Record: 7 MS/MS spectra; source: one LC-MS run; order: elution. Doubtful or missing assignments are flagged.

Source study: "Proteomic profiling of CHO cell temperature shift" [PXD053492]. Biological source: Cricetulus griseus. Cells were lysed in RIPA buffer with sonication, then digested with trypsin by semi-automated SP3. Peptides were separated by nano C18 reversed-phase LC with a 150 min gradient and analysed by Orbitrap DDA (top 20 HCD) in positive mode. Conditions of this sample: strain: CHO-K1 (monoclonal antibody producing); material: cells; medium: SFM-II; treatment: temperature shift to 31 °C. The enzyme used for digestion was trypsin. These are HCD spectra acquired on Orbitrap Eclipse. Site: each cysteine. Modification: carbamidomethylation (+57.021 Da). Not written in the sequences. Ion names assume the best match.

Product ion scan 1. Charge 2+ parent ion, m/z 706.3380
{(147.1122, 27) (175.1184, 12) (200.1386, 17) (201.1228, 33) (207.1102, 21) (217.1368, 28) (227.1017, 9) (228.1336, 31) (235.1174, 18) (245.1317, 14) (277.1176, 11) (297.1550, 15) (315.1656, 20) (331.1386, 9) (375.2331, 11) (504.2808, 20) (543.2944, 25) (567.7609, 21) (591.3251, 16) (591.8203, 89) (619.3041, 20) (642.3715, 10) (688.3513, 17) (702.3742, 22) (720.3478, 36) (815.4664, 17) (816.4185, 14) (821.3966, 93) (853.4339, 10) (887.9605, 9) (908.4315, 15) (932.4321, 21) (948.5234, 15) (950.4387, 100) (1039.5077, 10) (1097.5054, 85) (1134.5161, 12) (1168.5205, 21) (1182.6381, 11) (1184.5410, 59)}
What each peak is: y1 175.1184, y3 375.2331, y4 504.2808, y5 619.3041, y6 720.3478, y7 821.3966, y8 950.4387, y9 1097.5054, y10 1184.5410, b3 228.1336, b4 315.1656, y8-18 932.4321, b4-18 297.1550, a3 200.1386, internal LS 201.1228, internal FE 277.1176
Match: GGLSFETTDESLR, 99%
Neutral mass: 1410.661 Da | Termini: one end was not made by the enzyme

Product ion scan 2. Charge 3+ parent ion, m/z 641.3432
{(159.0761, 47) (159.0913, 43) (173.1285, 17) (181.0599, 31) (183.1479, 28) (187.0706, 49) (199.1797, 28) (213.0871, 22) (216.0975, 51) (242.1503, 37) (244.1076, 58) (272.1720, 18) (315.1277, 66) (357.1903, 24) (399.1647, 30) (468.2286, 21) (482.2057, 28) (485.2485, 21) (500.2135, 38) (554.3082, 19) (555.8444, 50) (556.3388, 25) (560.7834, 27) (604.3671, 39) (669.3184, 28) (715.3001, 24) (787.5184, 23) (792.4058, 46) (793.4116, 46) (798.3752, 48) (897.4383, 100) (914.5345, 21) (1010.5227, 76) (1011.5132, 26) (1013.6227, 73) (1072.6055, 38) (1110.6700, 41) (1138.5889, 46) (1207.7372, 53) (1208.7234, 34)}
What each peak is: y7 787.5184, y9 1013.6227, y10 1110.6700, y10^2+ 555.8444, y11 1207.7372, y11^2+ 604.3671, b2 216.0975, b6 715.3001, internal PDW 399.1647, internal PDWT 500.2135, W immonium 159.0913
Match: SQPDWTPPPEVTLLLTK, 80% / another sequence or form, 20%
Neutral mass: 1921.008 Da

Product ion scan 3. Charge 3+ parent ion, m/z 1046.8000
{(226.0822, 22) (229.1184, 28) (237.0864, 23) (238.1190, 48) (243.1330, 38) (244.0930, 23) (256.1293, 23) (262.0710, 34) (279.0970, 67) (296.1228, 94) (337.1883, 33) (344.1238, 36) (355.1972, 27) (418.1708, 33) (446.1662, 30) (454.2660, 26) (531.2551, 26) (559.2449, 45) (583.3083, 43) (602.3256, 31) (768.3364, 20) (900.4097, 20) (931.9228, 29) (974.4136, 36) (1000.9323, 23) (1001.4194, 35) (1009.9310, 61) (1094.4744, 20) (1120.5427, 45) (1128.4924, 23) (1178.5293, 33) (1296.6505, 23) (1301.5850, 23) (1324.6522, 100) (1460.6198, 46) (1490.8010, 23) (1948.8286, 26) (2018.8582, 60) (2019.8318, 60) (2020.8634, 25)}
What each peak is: y2 296.1228, y10 1120.5427, b4 446.1662, b5 559.2449, b17^2+ 974.4136, b18 2018.8582, b18^2+ 1009.9310, y2-17 279.0970, b18-18^2+ 1000.9323, b18-17^2+ 1001.4194, b21-18^2+ 1128.4924, b22-17^2+ 1178.5293, a4 418.1708, a5 531.2551, internal PAS-18 238.1190, internal PAS 256.1293, internal PASV 355.1972, internal PASVV 454.2660, internal PASVVE 583.3083
Match: GSDWLGDQDAIHYMTEQAPASVVELENY, 60% / another sequence or form, 40%
Neutral mass: 3137.378 Da

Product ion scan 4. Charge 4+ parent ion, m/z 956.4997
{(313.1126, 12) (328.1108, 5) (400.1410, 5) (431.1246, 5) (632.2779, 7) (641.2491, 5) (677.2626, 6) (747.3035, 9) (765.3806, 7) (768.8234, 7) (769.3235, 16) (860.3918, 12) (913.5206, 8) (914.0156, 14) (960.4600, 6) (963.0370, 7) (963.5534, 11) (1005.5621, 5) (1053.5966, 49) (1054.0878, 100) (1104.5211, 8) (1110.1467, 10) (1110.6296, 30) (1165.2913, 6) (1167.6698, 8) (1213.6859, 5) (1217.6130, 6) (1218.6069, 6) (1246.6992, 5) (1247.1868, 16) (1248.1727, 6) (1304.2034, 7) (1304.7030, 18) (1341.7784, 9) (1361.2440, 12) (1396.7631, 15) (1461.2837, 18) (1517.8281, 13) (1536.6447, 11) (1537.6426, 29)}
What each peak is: y10 1213.6859, y11 1341.7784, y18^2+ 1053.5966, y19^2+ 1110.1467, y21^2+ 1246.6992, y22^2+ 1304.2034, b8 677.2626, b4-18 313.1126, b5-18 400.1410, y22^2+ 13C 1304.7030
Match: DGSASGTTLLEALDCILPPTRPTDKPLRLPLQDVY, 60% / another sequence or form, 40%
Neutral mass: 3821.970 Da

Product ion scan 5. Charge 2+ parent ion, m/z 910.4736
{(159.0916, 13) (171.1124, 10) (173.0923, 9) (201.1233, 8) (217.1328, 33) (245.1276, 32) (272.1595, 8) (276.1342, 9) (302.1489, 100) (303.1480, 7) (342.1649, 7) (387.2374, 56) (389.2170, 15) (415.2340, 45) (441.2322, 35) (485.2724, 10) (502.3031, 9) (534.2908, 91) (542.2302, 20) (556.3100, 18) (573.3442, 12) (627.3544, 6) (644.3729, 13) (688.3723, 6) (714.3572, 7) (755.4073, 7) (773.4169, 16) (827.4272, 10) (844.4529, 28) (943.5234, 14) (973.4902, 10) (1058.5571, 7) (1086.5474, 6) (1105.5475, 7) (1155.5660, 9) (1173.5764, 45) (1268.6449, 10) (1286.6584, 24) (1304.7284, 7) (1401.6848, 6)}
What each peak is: y5 534.2908, b2 276.1342, b3 389.2170, b4 502.3031, b5 573.3442, b6 644.3729, b7 773.4169, b8 844.4529, b9 943.5234, b10 1058.5571, b11 1173.5764, b12 1286.6584, y3-18 272.1595, b4-17 485.2724, b5-17 556.3100, b6-17 627.3544, b7-18 755.4073, b8-17 827.4272, b11-18 1155.5660, b12-18 1268.6449, internal AV 171.1124, internal PF-28 217.1328, internal PF 245.1276, internal PFG 302.1489, internal IPFG 415.2340
Match: QFLLAAEAVDDIPFGIT, 99%
Neutral mass: 1818.933 Da | Termini: one end was not made by the enzyme

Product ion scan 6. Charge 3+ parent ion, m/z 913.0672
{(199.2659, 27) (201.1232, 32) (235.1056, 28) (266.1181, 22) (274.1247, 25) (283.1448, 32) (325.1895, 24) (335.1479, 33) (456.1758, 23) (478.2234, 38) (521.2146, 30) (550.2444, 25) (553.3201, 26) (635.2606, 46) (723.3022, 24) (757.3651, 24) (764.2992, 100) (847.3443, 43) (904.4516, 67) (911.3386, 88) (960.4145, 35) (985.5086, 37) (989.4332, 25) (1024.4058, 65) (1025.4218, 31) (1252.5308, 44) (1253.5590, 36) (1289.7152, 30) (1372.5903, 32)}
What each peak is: y2 335.1479, y4 521.2146, y5 635.2606, y6 764.2992, y7 911.3386, y7^2+ 456.1758, y8 1024.4058, y10 1252.5308, b8 989.4332, a2 235.1056
Match: FDTSYFVEYFALDLLM[Oxidation]ENGECR selected as M+2, 90%
Neutral mass: 2736.180 Da (M+2 peak)

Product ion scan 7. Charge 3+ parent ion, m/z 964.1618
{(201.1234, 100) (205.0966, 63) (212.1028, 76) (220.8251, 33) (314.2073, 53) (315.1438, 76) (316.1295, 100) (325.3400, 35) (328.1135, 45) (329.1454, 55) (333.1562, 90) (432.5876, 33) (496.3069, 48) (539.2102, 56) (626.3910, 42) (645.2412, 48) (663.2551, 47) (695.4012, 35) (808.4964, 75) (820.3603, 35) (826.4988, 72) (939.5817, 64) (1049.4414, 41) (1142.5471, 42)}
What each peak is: y1 205.0966, y2 333.1562, y10 1142.5471, b2 201.1234, b3 314.2073, b8 826.4988, b9 939.5817, y2-18 315.1438, y2-17 316.1295, b5-18 496.3069, b8-18 808.4964, internal PN 212.1028, internal PDD 328.1135, internal NDV 329.1454, internal PNPDD 539.2102
Match: TVLLSIQALLSAPNPDDPLANDVAEQW, 90%
Neutral mass: 2889.464 Da | Termini: one end was not made by the enzyme